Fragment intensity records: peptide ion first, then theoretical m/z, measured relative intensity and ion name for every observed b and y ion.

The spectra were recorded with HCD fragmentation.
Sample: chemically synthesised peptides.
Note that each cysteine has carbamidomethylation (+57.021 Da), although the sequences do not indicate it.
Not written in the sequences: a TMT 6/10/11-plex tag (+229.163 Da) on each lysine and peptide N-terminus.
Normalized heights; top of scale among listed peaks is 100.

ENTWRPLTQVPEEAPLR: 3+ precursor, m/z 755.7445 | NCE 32
pic 175.12 / 50.00 [y1]
pic 359.21 / 13.89 [b1]
pic 385.26 / 11.11 [y3]
pic 406.22 / 13.89 [y7 2+]
pic 456.29 / 69.43 [y4]
pic 458.75 / 47.22 [b5 2+]
pic 473.26 / 5.55 [b2]
pic 563.81 / 2.78 [b7 2+]
pic 574.30 / 16.66 [b3]
pic 585.34 / 30.57 [y5]
pic 614.34 / 5.55 [b8 2+]
pic 678.37 / 44.43 [b9 2+]
pic 727.90 / 61.13 [b10 2+]
pic 753.43 / 5.55 [y13 2+]
pic 760.38 / 11.11 [b4]
pic 776.43 / 5.55 [b11 2+]
pic 811.43 / 91.65 [y7]
pic 840.95 / 50.00 [b12 2+]
pic 846.47 / 5.55 [y14 2+]
pic 896.99 / 8.33 [y15 2+]
pic 905.47 / 100.00 [b13 2+]
pic 910.50 / 13.89 [y8]
pic 916.48 / 2.78 [b5]
pic 940.99 / 61.13 [b14 2+]
pic 954.01 / 27.78 [y16 2+]
pic 989.52 / 5.55 [b15 2+]
pic 1038.56 / 11.11 [y9]
pic 1046.06 / 25.00 [b16 2+]
pic 1139.61 / 11.11 [y10]
pic 1349.74 / 30.57 [y12]
pic 1355.73 / 5.55 [b9]
pic 1454.80 / 8.33 [b10]

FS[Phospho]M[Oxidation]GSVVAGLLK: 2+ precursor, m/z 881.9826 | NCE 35
pic 376.28 / 100.00 [y1]
pic 377.24 / 49.00 [b1]
pic 489.36 / 46.00 [y2]
pic 544.24 / 12.00 [b2]
pic 602.44 / 12.00 [y3]
pic 659.47 / 40.99 [y4]
pic 730.50 / 54.00 [y5]
pic 748.29 / 3.00 [b4]
pic 829.57 / 30.00 [y6]
pic 928.64 / 13.00 [y7]
pic 934.39 / 2.00 [b6]
pic 1015.67 / 7.00 [y8]
pic 1033.46 / 3.00 [b7]
pic 1072.69 / 17.00 [y9]
pic 1104.50 / 2.00 [b8]
pic 1219.73 / 4.00 [y10]

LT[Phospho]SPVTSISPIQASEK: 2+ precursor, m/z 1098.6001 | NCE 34
pic 343.25 / 87.99 [b1]
pic 376.28 / 100.00 [y1]
pic 505.32 / 32.01 [y2]
pic 524.27 / 30.00 [b2]
pic 592.35 / 56.01 [y3]
pic 611.30 / 20.00 [b3]
pic 663.39 / 38.99 [y4]
pic 791.45 / 30.00 [y5]
pic 793.45 / 12.00 [y13 2+]
pic 807.42 / 8.00 [b5]
pic 1001.58 / 83.01 [y7]
pic 1088.61 / 49.00 [y8]
pic 1201.70 / 8.00 [y9]
pic 1288.73 / 14.00 [y10]
pic 1389.78 / 10.00 [y11]
pic 1585.90 / 14.00 [y13]
pic 1672.93 / 11.00 [y14]